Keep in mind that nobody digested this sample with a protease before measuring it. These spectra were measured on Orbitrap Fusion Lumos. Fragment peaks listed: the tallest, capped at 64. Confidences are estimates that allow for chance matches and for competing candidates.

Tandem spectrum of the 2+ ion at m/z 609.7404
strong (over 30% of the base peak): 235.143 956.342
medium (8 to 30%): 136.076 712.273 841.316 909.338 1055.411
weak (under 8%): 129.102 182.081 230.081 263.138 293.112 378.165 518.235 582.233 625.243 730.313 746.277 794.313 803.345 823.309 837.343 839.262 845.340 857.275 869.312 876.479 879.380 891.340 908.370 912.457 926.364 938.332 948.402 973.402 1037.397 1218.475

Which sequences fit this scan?
1) YM[+15.9949]RDPDDQY (confidence 99%)

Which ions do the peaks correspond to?
136.076: Y immonium
182.081: y1
293.112: y2-NH3
518.235: b4-CH4SO
582.233: b4
730.313: b6-CH4SO
794.313: b6
845.340: b7-CH4SO
908.370: y7
909.338: b7
973.402: b8-CH4SO
1037.397: b8
1055.411: y8
1218.475: precursor

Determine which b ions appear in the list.
b4, b6, b7 and b8.

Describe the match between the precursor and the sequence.
We calculate m/z 609.7402, so the error is +0.3 ppm.